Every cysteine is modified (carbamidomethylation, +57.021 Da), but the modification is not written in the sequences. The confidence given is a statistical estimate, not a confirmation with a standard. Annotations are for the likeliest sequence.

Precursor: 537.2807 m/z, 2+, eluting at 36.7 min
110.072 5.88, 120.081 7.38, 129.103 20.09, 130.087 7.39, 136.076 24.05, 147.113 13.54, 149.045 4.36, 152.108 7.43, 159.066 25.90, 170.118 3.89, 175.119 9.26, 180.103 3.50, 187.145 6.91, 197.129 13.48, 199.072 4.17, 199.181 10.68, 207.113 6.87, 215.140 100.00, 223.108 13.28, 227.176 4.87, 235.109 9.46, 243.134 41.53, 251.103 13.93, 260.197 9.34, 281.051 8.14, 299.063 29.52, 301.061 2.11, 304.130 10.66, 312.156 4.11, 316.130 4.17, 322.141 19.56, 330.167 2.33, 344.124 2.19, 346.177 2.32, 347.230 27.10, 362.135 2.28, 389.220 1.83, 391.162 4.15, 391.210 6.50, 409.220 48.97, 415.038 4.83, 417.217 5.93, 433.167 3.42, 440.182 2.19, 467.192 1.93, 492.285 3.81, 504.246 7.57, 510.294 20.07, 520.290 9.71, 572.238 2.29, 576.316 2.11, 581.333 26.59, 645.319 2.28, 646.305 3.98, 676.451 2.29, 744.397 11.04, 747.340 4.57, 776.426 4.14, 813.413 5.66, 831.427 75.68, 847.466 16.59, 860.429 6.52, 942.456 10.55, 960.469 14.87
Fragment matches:
  147.113 y1
  260.197 y2
  347.230 y3
  510.294 y4
  581.333 y5
  744.397 y6
  831.427 y7
  960.469 y8
  243.134 b2
  330.167 b3
  129.103 y1-H2O
  130.087 y1-NH3
  492.285 y4-H2O
  813.413 y7-H2O
  942.456 y8-H2O
  312.156 b3-H2O
  215.140 a2
  207.113 int. YA-CO
  223.108 int. SY-CO
  235.109 int. YA
  251.103 int. SY
  304.130 int. SYA-H2O
  322.141 int. SYA
  136.076 Imm-Y
Matches:
1. LESYAYSLK (prob. 99%)
PTMs: none
Monoisotopic mass: 1072.5441 Da
Precursor error: +2.6 ppm
Protein: Endoplasmic reticulum chaperone BiP (HSPA5, P11021)
Position in protein: 565-573
Organism: Homo sapiens
Neutral mass: 1072.547 Da
Residues the ladder does not order: none

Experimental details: Origin (species): Homo sapiens. Which fragmentation method? HCD.